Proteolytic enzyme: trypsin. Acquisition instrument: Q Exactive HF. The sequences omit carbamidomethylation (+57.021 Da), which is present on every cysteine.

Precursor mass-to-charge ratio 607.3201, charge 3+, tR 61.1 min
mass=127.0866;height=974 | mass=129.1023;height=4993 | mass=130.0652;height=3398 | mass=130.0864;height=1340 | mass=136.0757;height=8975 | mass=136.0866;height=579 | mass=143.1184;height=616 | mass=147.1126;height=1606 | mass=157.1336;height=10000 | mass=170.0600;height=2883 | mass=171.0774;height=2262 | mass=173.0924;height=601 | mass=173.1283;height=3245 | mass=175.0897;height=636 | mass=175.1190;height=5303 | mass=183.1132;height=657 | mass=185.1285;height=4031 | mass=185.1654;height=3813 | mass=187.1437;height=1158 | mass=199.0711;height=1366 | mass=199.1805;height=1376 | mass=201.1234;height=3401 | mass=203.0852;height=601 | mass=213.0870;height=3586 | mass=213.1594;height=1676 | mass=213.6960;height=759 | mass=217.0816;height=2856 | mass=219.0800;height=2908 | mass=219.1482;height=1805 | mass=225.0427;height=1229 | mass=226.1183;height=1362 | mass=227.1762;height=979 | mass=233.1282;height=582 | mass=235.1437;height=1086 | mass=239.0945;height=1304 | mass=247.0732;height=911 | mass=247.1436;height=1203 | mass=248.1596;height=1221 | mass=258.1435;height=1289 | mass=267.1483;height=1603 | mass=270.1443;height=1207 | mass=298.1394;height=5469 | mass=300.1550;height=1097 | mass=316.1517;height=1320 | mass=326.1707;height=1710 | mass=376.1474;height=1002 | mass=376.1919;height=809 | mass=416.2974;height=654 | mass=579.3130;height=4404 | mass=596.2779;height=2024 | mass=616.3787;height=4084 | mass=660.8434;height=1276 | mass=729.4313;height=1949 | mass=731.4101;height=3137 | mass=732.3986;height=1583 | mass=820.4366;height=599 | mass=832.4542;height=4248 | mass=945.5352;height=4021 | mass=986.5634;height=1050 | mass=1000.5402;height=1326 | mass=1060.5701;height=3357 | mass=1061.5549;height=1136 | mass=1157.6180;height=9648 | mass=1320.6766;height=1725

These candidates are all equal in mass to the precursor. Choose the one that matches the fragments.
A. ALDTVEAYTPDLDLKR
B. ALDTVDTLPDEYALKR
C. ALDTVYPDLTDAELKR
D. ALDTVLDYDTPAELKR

Answer: C

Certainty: 99%
Annotated peaks: a2 157.1336, y10 1157.6180, Y immonium 136.0757, int(DTV-H2O) 298.1394, y1 175.1190, y10++ 579.3130, y7 832.4542, y5 616.3787, b2 185.1285, y8 945.5352, int(PD) 213.0870, int(TV) 201.1234, y9 1060.5701, int(TV-CO) 173.1283, y6 731.4101, int(DT) 217.0816, y11 1320.6766, int(PDL) 326.1707, int(DT-H2O) 199.0711, int(DTV) 316.1517, y11++ 660.8434, b3 300.1550, int(YPD) 376.1474, int(TV-H2O) 183.1132, y3 416.2974